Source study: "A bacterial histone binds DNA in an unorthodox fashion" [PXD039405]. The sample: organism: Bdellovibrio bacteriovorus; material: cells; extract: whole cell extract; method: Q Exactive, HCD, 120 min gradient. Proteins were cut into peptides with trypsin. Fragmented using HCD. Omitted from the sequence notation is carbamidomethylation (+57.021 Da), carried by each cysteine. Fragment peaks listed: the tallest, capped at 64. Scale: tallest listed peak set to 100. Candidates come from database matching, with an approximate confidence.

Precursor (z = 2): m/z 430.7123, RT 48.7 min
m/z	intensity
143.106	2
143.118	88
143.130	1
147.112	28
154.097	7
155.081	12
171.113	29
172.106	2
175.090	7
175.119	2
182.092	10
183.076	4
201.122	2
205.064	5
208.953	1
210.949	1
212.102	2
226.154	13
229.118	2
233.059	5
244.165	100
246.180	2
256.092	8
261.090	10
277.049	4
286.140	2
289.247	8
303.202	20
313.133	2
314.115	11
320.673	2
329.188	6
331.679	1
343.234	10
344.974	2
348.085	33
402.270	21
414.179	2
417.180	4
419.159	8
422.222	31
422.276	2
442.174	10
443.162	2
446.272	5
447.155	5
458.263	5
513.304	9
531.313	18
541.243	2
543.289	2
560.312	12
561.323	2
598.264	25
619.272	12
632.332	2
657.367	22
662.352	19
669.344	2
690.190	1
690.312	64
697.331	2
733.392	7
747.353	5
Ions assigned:
147.112: y(1) +K
246.180: y(2) +V
303.202: y(3) +G
402.270: y(4) +V
531.313: y(5) +E
183.076: b(2) +[Gln->pyro-Glu]-QA
513.304: y(5)-H2O
155.081: a(2)
Ranked matches:
1. [Gln->pyro-Glu]-QAM[Oxidation]EVGVK, probability 0.99
Formula: C36H61N9O13S; Calculated monoisotopic mass: 859.4110 Da; Precursor mass error: -1.1 ppm; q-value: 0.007; Source protein: Aconitate hydratase A (B9G79_05435, A0A1Z3N6I1); Location: 379-386; Organism: Bdellovibrio bacteriovorus; Neutral mass: 859.410 Da